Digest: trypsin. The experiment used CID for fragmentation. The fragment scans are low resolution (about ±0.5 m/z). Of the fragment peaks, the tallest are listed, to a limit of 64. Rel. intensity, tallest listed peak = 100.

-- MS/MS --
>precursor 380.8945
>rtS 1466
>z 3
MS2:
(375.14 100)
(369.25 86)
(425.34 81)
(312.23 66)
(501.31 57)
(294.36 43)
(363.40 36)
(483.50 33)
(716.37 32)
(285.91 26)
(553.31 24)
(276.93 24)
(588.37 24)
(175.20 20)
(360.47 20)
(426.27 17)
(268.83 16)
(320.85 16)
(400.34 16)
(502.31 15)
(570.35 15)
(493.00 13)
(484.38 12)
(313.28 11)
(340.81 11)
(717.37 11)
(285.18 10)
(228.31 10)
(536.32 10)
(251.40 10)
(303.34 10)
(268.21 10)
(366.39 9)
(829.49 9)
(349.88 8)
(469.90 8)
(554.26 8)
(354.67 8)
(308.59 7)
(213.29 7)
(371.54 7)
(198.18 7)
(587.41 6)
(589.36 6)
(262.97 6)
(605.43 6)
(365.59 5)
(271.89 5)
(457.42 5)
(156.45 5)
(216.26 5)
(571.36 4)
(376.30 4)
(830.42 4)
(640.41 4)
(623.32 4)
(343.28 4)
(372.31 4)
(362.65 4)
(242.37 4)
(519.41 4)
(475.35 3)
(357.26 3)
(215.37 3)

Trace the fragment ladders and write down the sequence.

Precursor m/z = 380.8945, charge = 3+, neutral mass = 1139.662 Da.

The y ladder begins at 19.018 (water plus a proton) and is read from the C-terminus:
y1 175.20: +156.18 = R
y2 312.23: +137.03 = H
y3 425.34: +113.11 = L/I
y4 553.31: +127.97 = Q
y5 640.41: +87.10 = S
Subtract the last y ion from the whole peptide (MH+): 500.26 = tentatively D + R, after taking off the terminal +229.16, order unknown

b ions: N-terminus first, starting mass one proton (1.007):
b1 343.28: +342.27 = L/I with the terminal +229.16
b2 400.34: +57.06 = G
b3 501.31: +100.97 = T
b4 588.37: +87.06 = S
b5 716.37: +128.00 = Q
b6 829.49: +113.12 = L/I
Between the last b ion and the whole peptide (MH+ - H2O): 293.17 = tentatively H + R, order unknown

The peptide that matches is [TMT6plex]-LGTSQLHR, with a calculated mass of 1139.661 Da. The mass differences alone cannot distinguish L from I.

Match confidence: confident
What each peak is: y1+ = 175.20, y3++ = 213.29, b4-H2O++ = 285.91, y2+ = 312.23, y5++ = 320.85, b1+ = 343.28, b5-H2O++ = 349.88, precursor-H2O+++ = 375.14, b2+ = 400.34, y3+ = 425.34, y3+ iso1 = 426.27, b3+ = 501.31, b3+ iso1 = 502.31, y4-NH3+ = 536.32, y4+ = 553.31, y4+ iso1 = 554.26, b4-H2O+ = 570.35, b4-H2O+ iso1 = 571.36, b4+ = 588.37, b4+ iso1 = 589.36, y5-NH3+ = 623.32, y5+ = 640.41, b5+ = 716.37, b5+ iso1 = 717.37, b6+ = 829.49, b6+ iso1 = 830.42